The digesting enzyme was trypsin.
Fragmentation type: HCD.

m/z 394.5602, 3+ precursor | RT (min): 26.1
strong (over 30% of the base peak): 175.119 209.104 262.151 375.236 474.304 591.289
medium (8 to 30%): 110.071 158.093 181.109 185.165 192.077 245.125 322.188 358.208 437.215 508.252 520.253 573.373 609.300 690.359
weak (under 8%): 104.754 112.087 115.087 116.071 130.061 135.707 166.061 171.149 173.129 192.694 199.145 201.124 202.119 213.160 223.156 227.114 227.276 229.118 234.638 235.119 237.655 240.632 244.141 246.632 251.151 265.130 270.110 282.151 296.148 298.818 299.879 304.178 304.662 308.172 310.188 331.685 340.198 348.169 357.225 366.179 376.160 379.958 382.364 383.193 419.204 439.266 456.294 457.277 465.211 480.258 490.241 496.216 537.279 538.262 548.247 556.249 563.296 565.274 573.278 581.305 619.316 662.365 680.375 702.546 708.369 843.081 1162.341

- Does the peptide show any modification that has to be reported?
  No, nothing to report.

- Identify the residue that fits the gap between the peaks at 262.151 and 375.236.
  The interval measures 113.085 and matches leucine or isoleucine (L/I), residue mass 113.084.

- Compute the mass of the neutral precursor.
  Take the m/z, subtract 1.00728, multiply what remains by 3, and you get 1180.659 Da.

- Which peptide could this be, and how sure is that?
  AHLDATVVLSR 99%

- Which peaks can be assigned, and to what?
  y(4) 474.304 | y(3) 375.236 | b(2) 209.104 | b(6)-H2O 591.289 | y(2) 262.151 | y(1) 175.119 | b(4) 437.215 | b(6) 609.300 | y(2)-NH3 245.125 | b(3) 322.188 | b(5) 508.252 | y(5) 573.373 | imm H 110.071 | b(7)-H2O 690.359 | internal-VL-CO 185.165 | y(1)-NH3 158.093 | y(3)-NH3 358.208 | a(2) 181.109 | y(3)-H2O 357.225 | internal-VV-CO 171.149 | internal-HL 251.151 | a(5) 480.258 | internal-VL 213.160 | b(7) 708.369 | y(4)-H2O 456.294 | internal-TV 201.124 | internal-TV-CO 173.129 | a(6) 581.305 | y(4)-NH3 457.277 | internal-HL-CO 223.156 | b(4)-H2O 419.204 | y(4)²⁺ 237.655 | internal-HLD 366.179 | y(2)-H2O 244.141 | internal-LD 229.118 | b(3)-H2O 304.178 | imm R-NH3 112.087 | b(6)-H2O²⁺ 296.148 | internal-VV 199.145 | a(7) 680.375 | b(5)-H2O 490.241

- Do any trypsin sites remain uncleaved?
  None present.

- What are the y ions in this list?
  y1, y2, y3, y4 and y5.